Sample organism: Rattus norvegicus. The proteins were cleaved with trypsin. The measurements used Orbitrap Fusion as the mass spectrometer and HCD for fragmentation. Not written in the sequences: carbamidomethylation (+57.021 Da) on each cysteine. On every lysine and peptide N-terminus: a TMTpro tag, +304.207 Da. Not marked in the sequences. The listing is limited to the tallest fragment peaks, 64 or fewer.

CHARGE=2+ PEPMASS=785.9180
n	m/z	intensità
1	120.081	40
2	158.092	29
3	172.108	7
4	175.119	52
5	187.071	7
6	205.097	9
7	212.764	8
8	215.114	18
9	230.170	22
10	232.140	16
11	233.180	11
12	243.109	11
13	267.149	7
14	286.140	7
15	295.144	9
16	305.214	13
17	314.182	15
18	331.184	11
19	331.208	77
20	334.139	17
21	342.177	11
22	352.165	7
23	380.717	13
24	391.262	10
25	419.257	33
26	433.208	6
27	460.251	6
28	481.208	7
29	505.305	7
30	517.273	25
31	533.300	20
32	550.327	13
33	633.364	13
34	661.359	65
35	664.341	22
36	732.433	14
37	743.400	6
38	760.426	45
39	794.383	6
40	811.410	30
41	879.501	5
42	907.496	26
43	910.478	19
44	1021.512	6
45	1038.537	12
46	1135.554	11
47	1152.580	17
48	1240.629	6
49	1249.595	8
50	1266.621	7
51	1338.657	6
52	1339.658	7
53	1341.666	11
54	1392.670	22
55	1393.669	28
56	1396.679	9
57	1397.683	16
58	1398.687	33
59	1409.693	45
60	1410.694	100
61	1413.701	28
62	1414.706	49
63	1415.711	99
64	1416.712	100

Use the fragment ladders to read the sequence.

The neutral mass of the precursor (m/z 785.9180, 2+) is 1569.821 Da.

Starting from water plus a proton (19.018), the y series reads from the C-terminus:
y1 175.119: +156.101 = R
y2 232.140: +57.021 = G
y3 331.208: +99.068 = V
y4 460.251: +129.043 = E
y5 517.273: +57.022 = G
y6 664.341: +147.068 = F
y7 811.410: +147.069 = F
y8 910.478: +99.068 = V
y9 1038.537: +128.059 = Q
y10 1152.580: +114.043 = N
The whole peptide (MH+) lies 418.25 above the last y ion, matching N with the terminal +304.21

b ions read from the N-terminal end; the starting point is a proton (1.007):
b1 419.257: +418.250 = N with the terminal +304.21
b2 533.300: +114.043 = N
b3 661.359: +128.059 = Q
b4 760.426: +99.067 = V
b5 907.496: +147.070 = F
b ion 1240.629: +333.133 = maybe F + W, or M(+15.99) + W; order not shown
Gap from the last b ion to MH+ - H2O: 312.19 = a mass that would fit R + R

The matching sequence is NNQVFFGEVGR, which has a calculated mass of 1569.822 Da.

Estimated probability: 0.99
Annotated peaks: 120.081 -> imm. F; 158.092 -> y1-17; 175.119 -> y1; 187.071 -> int GE; 205.097 -> int FG; 215.114 -> y2-17; 232.140 -> y2; 243.109 -> int NQ; 267.149 -> int FF-28; 286.140 -> int GEV; 295.144 -> int FF; 305.214 -> whole tag; 314.182 -> y3-17; 331.208 -> y3; 334.139 -> int FGE; 342.177 -> int NQV; 352.165 -> int FFG; 391.262 -> a1; 419.257 -> b1; 433.208 -> int FGEV; 460.251 -> y4; 481.208 -> int FFGE; 505.305 -> a2; 517.273 -> y5; 533.300 -> b2; 633.364 -> a3; 661.359 -> b3; 664.341 -> y6; 732.433 -> a4; 743.400 -> b4-17; 760.426 -> b4; 794.383 -> y7-17; 811.410 -> y7; 879.501 -> a5; 907.496 -> b5; 910.478 -> y8; 1021.512 -> y9-17; 1038.537 -> y9; 1135.554 -> y10-17; 1152.580 -> y10; 1240.629 -> b8